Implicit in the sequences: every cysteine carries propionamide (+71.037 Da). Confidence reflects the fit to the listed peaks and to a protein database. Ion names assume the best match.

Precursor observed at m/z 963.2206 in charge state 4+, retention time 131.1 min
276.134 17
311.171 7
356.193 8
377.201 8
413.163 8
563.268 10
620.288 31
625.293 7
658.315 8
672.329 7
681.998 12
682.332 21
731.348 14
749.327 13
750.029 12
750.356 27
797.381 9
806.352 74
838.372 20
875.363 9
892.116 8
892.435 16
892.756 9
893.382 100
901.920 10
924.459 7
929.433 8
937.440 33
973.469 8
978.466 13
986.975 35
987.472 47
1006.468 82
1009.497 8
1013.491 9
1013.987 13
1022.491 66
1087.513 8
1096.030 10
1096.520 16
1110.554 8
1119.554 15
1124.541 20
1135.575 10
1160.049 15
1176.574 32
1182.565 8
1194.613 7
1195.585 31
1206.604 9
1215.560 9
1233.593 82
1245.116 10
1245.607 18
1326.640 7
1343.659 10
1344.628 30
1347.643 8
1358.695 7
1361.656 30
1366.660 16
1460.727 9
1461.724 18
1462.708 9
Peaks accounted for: {"internal AFG": 276.13, "internal AVQG": 356.19, "y3": 377.20, "y5": 563.27, "y6": 620.29, "b17^3": 625.29, "b18^3": 658.32, "y14-H2O^2": 672.33, "b19^3": 682.00, "b19^3 isotope": 682.33, "b13^2": 731.35, "y7": 749.33, "b21^3": 750.03, "b23^3": 797.38, "y8": 806.35, "b7": 838.37, "y9-H2O": 875.36, "b26^3": 892.12, "y9": 893.38, "b16^2": 901.92, "b17^2": 937.44, "b18-NH3^2": 978.47, "b18^2": 986.98, "b18^2 isotope": 987.47, "y10": 1006.47, "b19-H2O^2": 1013.49, "b19-NH3^2": 1013.99, "b19^2": 1022.49, "b20-NH3^2": 1087.51, "b20^2": 1096.03, "b33^3": 1096.52, "y11": 1119.55, "b21^2": 1124.54, "b22^2": 1160.05, "y12": 1176.57, "b23^2": 1195.59, "y13": 1233.59, "b24^2": 1245.12, "y37^3": 1245.61, "y14-H2O": 1343.66, "y14-NH3": 1344.63, "b12": 1347.64, "y14": 1361.66, "y15": 1460.73, "b13": 1461.72}
Possible sequences: {"DFFNGKEPNKGINPDEAVAFGAAVQGGILSGEGGEETK": 0.99}
Mods: none; Elemental formula: C168H257N45O59; Precursor error: +1.0 ppm; Explained intensity: 85%; Protein match: Uncharacterized protein (PANT1444_LOCUS8548, A0A7S0EII7); Protein positions: 392-429; Neutral mass: 3848.853 Da; Order not shown by the fragments: F2-E7, P8-I12, P14-E16, G34-E35, E36-K38

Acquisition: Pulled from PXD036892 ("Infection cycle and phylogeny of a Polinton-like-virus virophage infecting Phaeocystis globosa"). Experimental condition: method: Q Exactive HF. Enzymatic digestion was performed using trypsin. Ion dissociation was performed by HCD.